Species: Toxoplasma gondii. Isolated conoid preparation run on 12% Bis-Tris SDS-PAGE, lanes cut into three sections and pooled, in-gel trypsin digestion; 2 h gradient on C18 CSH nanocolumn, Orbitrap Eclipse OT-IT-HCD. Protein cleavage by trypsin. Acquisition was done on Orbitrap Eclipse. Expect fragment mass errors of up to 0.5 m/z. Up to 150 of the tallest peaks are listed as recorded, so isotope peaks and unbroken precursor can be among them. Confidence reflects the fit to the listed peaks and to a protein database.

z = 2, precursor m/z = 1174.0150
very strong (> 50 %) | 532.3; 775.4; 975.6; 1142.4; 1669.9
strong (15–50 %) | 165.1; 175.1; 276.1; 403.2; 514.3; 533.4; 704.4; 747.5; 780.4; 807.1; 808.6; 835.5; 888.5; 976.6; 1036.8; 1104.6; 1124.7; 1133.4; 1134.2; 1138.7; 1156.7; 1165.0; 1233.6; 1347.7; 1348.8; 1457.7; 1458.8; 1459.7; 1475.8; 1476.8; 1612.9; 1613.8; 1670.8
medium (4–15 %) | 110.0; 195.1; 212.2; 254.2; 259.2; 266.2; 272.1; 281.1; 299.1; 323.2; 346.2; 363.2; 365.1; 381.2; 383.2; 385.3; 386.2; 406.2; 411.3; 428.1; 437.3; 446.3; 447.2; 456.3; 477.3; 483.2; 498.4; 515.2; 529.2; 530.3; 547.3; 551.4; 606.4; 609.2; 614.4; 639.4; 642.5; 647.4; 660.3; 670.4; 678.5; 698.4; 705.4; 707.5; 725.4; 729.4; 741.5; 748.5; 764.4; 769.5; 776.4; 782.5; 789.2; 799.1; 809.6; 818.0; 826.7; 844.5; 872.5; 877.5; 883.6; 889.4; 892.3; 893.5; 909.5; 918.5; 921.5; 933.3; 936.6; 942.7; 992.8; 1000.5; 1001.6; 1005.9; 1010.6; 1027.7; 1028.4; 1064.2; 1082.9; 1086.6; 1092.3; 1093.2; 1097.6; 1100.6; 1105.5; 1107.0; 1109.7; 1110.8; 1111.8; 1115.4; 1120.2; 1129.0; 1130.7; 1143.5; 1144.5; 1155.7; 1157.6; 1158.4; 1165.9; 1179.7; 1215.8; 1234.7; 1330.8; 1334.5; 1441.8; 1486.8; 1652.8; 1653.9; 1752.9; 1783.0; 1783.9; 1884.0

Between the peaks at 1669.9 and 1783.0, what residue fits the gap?
The interval measures 113.1 and matches leucine or isoleucine (L/I), residue mass 113.1.

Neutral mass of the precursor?
Subtract 1.00728 from the m/z and multiply the result by 2: 2346.015 Da.

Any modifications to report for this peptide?
Yes, record oxidation on M1.

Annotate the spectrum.
175.1 y1; 403.2 y4; 532.3 y5; 647.4 y6; 704.4 y7; 775.4 y8; 888.5 y9; 975.6 y10; 1104.6 y11; 1233.6 y12; 1347.7 y13; 1475.8 y14; 1612.9 y15; 807.1 y15^2; 1669.9 y16; 835.5 y16^2; 1783.0 y17; 1884.0 y18; 942.7 y18^2; 1036.8 y20^2; 1100.6 y21^2; 276.1 b2; 363.2 b3; 678.5 b6; 872.5 b8; 1000.5 b9; 385.3 y4-H2O; 514.3 y5-H2O; 1457.7 y14-H2O; 729.4 y14-H2O^2; 1652.8 y16-NH3; 259.2 b2-NH3; 446.3 b4-H2O; 547.3 b5-H2O; 660.3 b6-H2O; 1097.6 b10-NH3; 1441.8 b13-H2O; 707.5 a7; 844.5 a8; 1086.6 a10; 346.2 b3-NH3 or y3; 110.0 H immonium; 515.2 y5-H2O+i; 533.4 y5+i; 705.4 y7+i; 776.4 y8+i; 889.4 y9+i; 976.6 y10+i; 1105.5 y11+i; 1234.7 y12+i; 1348.8 y13+i; 1476.8 y14+i; 1613.8 y15+i; 1653.9 y16-NH3+i; 1670.8 y16+i; 1783.9 y17+i

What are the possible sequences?
  M[+15.9949]QSTTLGHQNEESLAGDEGGNR - very high, 99%

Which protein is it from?
Centrosomal protein of 44 kDa (TGME49_313790, S8G2T0), residues 203 to 224.